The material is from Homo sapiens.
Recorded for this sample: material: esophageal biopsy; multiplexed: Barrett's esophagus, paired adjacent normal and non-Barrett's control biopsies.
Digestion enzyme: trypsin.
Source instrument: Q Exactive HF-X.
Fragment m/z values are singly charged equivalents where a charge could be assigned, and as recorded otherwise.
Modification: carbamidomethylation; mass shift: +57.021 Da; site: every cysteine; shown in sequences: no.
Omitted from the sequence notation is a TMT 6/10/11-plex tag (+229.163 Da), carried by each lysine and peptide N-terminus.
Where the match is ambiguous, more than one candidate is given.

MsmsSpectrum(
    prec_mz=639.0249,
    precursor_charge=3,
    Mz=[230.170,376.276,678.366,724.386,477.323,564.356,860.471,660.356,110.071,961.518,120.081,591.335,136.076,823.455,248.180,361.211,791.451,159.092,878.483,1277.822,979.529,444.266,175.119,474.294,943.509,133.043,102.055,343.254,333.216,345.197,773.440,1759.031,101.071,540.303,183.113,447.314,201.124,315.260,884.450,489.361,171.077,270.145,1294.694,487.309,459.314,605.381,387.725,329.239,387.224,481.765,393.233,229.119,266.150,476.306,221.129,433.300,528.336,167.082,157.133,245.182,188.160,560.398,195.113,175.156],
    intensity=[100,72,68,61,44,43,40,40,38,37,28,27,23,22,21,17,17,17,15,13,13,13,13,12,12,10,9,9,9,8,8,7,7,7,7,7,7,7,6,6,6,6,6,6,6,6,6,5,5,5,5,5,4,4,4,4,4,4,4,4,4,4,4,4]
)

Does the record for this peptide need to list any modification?
No, there is none to report.

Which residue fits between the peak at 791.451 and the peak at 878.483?
The two peaks differ by 87.032; this matches serine (S), residue mass 87.032.

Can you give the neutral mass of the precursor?
1914.053 Da, obtained as 3 × (m/z − 1.00728).

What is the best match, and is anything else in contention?
DVFSISTLVCSTK (99%)

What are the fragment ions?
y1 (376.276) | y2 (477.323) | y3 (564.356) | y4 (724.386) | y5 (823.455) | b1 (345.197) | b2 (444.266) | b3 (591.335) | b4 (678.366) | b5 (791.451) | b6 (878.483) | b7 (979.529) | y2-H2O (459.314) | b4-H2O (660.356) | b5-H2O (773.440) | b6-H2O (860.471) | b7-H2O (961.518) | int SI-H2O (183.113) | int SI (201.124) | F immonium (120.081) | C(cam) immonium (133.043) | cleaved tag (230.170)

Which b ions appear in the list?
b1, b2, b3, b4, b5, b6 and b7.

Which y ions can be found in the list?
y1, y2, y3, y4 and y5.

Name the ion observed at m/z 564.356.
That peak, m/z 564.356, is y3: the last 3 residues (STK), charge 1+.